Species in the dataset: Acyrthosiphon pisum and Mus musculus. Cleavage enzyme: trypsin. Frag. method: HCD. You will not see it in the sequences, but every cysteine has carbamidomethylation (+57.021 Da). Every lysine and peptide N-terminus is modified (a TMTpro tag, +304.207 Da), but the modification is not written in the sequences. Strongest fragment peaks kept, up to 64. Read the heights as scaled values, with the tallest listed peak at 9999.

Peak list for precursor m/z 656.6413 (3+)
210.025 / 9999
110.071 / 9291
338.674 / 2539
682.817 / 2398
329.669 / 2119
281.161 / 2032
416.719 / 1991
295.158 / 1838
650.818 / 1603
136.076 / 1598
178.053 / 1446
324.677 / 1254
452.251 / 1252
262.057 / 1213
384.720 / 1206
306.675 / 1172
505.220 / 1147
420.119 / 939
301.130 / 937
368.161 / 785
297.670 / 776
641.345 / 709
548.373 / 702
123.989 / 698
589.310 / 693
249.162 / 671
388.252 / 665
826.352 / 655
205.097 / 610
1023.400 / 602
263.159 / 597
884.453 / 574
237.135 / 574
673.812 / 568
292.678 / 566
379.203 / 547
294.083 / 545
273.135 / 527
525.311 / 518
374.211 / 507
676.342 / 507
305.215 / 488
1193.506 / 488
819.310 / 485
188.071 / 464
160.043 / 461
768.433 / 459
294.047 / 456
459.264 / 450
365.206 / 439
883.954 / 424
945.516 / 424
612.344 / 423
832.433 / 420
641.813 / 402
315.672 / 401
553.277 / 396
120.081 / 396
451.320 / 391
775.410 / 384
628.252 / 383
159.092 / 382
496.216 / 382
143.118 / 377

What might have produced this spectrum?
M(ox)HSVGICGSDVHYW - firm, 99%

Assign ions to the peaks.
imm H	110.07
b3 2+	338.67
b10 2+	682.82
b3-H2O 2+	329.67
b5 2+	416.72
b2 2+	295.16
imm Y	136.08
b1	452.25
y3	505.22
internal CGSD	420.12
internal HY	301.13
y2	368.16
b2	589.31
y1	205.10
y8	1023.40
internal VH	237.14
b10-H2O 2+	673.81
b4-H2O 2+	379.20
internal HY-CO	273.14
b2-CH4SO	525.31
b3	676.34
tag ion	305.22
y10	1193.51
b5-CH4SO	768.43
b6	945.52
b3-CH4SO	612.34
b5	832.43
b7 2+	553.28
b4	775.41
imm W	159.09

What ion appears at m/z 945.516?
The ion at m/z 945.516 is b6, corresponding to the first 6 residues (MHSVGI), charge 1+.